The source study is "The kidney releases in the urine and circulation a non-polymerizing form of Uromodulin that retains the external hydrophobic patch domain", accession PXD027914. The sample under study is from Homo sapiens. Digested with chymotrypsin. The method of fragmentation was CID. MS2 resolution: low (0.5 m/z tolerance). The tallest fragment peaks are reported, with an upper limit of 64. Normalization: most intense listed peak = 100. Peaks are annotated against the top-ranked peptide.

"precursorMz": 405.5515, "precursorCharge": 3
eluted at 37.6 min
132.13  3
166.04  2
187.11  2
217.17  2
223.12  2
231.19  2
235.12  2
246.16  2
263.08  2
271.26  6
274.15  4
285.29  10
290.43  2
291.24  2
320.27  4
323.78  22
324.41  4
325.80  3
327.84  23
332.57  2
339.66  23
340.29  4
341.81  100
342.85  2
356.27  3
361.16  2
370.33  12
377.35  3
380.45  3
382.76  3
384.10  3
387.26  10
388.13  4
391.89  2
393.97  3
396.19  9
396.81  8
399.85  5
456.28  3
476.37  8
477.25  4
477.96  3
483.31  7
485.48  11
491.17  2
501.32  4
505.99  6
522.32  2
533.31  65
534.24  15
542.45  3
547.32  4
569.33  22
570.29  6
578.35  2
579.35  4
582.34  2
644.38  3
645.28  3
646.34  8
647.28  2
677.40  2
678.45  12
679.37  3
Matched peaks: 533.31: y(4)+, 646.34: y(5)+, 323.78: y(5)++, 501.32: y(10)++, 579.35: y(11)++, 271.26: b(3)+, 456.28: b(6)+, 569.33: b(7)+, 285.29: b(7)++, 341.81: b(8)++, 370.33: b(9)++, 534.24: y(4)+ isotope, 647.28: y(5)+ isotope
Likeliest peptide: GRGGGALLGDRW [99%]
Mods: none
Molecular formula: C52H83N19O15
Cleavages seen: 7 of 11
Residues the ladder does not order: G4-A6, D10-W12